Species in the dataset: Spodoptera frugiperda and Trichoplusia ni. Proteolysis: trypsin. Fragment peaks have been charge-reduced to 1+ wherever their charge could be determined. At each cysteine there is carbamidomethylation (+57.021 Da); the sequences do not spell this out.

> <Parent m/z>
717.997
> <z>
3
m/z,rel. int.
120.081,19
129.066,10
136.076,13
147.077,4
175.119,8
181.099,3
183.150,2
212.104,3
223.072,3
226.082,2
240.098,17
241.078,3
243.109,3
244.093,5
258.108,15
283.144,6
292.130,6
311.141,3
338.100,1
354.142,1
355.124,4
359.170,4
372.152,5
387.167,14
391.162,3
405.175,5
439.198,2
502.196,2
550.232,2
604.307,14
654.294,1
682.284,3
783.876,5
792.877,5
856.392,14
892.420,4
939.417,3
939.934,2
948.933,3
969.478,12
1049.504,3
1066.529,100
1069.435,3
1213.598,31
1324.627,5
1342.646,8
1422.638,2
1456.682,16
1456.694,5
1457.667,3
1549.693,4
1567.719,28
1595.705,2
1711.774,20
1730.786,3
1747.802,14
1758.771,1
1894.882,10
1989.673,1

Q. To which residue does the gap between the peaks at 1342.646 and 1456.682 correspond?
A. Measured gap 114.036 versus residue mass 114.043: a match to asparagine (N).

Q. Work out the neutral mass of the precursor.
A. M = (m/z − 1.00728) × 3 = 2150.969 Da.

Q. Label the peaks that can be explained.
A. 120.081 = imm F, 136.076 = imm Y, 175.119 = y1, 226.082 = internal NE-H2O, 240.098 = b2-H2O, 241.078 = b2-NH3, 243.109 = internal QN, 244.093 = internal NE, 258.108 = b2, 283.144 = internal FY-CO, 292.130 = internal YQ, 311.141 = internal FY, 354.142 = internal QNE-H2O, 372.152 = internal QNE, 387.167 = b3-H2O, 391.162 = internal NEF, 405.175 = b3, 439.198 = internal QFY, 550.232 = b4-H2O, 604.307 = y5, 783.876 = y13-H2O²⁺, 792.877 = y13²⁺, 856.392 = y7, 939.417 = y15-NH3²⁺, 969.478 = y8, 1049.504 = y9-NH3, 1066.529 = y9, 1069.435 = b8-NH3, 1213.598 = y10, 1324.627 = y11-H2O, 1342.646 = y11, 1456.682 = y12, 1567.719 = y13-NH3, 1730.786 = y14-NH3, 1747.802 = y14, 1894.882 = y15

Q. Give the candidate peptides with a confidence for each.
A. EQFYQNEFPLHDNTVDR (confidence 0.99)

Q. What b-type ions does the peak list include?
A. b2 and b3.

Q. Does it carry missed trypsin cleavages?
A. None.

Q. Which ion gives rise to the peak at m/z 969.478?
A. m/z: 969.478 | Ion: y8 | Description: the last 8 residues (LHDNTVDR), charge 1+